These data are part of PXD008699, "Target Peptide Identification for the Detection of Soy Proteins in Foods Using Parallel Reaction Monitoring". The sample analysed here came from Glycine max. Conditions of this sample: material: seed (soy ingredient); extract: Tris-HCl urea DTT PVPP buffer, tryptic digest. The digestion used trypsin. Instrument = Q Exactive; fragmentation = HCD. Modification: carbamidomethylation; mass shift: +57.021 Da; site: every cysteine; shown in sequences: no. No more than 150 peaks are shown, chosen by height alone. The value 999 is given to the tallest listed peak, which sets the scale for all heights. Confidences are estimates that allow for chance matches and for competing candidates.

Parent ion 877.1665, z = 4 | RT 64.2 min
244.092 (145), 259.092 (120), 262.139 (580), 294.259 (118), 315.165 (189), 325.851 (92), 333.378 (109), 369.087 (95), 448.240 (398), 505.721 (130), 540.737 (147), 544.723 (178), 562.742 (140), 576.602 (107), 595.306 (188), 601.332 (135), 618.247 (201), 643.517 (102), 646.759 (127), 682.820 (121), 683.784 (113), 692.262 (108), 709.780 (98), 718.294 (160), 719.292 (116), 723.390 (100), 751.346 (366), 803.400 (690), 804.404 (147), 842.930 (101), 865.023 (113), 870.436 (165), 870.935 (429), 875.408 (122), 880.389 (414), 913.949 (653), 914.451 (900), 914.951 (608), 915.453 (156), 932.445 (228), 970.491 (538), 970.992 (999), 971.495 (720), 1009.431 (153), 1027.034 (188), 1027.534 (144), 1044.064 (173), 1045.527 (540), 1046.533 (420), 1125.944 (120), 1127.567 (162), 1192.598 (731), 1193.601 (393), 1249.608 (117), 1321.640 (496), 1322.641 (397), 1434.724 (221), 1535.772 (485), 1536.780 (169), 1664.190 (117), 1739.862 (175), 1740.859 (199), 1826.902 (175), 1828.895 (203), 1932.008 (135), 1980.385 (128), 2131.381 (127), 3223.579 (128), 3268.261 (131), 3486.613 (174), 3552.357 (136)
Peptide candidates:
  (+43.01)-GKHQQEEENEGGSILSGFTLEFLEHAFSVDK (confidence 65%)
  GK(+43.01)HQQEEENEGGSILSGFTLEFLEHAFSVDK (confidence 20%)
Explained peaks for the leading candidate: 244.092 int EN | 259.092 int EE | 262.139 y2 | 315.165 int GGSI | 448.240 y4 | 595.306 y5 | 618.247 b10-NH3^2 | 646.759 b11-NH3^2 | 683.784 b12^2 | 718.294 b13-H2O^2 | 751.346 b6 | 803.400 y7 | 804.404 y7 13C | 870.436 y15^2 | 880.389 b7 | 913.949 y16^2 | 914.451 y16^2 13C | 914.951 y16^2 13C2 | 915.453 y16^2 13C3 | 932.445 y8 | 970.491 y17^2 | 970.992 y17^2 13C | 971.495 y17^2 13C2 | 1009.431 b8 | 1027.034 y18^2 | 1027.534 y18^2 13C | 1045.527 y9 | 1046.533 y9 13C | 1127.567 y21^2 | 1192.598 y10 | 1193.601 y10 13C | 1321.640 y11 | 1322.641 y11 13C | 1434.724 y12 | 1535.772 y13 | 1536.780 y13 13C | 1739.862 y15 | 1740.859 y15 13C | 1826.902 y16